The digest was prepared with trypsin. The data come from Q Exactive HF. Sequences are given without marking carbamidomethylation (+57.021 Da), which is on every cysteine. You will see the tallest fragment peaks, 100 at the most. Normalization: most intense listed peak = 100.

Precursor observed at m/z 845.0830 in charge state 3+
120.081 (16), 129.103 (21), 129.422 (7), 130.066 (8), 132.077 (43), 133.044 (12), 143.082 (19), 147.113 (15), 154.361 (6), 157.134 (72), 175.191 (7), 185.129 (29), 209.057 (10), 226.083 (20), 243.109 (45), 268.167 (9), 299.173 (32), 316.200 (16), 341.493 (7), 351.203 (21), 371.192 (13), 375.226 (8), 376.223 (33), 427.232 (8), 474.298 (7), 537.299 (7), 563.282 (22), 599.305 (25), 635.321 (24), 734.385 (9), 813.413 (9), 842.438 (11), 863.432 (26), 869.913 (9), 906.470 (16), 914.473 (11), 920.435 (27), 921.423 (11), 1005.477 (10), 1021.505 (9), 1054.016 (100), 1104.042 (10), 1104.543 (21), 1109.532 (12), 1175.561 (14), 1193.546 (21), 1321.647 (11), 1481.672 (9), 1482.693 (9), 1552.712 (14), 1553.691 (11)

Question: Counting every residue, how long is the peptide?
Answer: The peptide is 24 residues long.

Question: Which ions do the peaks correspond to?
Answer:
| m/z | ion |
|---|---|
| 147.113 | y_1 +K |
| 376.223 | y_3 +TQ |
| 635.321 | y_5 +CV |
| 734.385 | y_6 +V |
| 906.470 | y_8 +TA |
| 1021.505 | y_9 +D |
| 1193.546 | y_11 +GD |
| 1321.647 | y_12 +K |
| 1481.672 | y_13 +C |
| 1552.712 | y_14 +A |
| 869.913 | y_16++ +SV |
| 920.435 | y_17++ +T |
| 1005.477 | y_19++ +GL |
| 1054.016 | y_20++ +P |
| 185.129 | b_2 +AI |
| 299.173 | b_3 +N |
| 427.232 | b_4 +Q |
| 129.103 | y_1-H2O |
| 1109.532 | y_21-NH3++ |
| 157.134 | a_2 |
| 243.109 | int(NQ) |
| 268.167 | int(PGL) |
| 133.044 | immonium C(cam) |

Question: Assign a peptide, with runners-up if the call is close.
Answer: AINQPGLTSVACKGDDTAVCVTQK
Conf.: 99%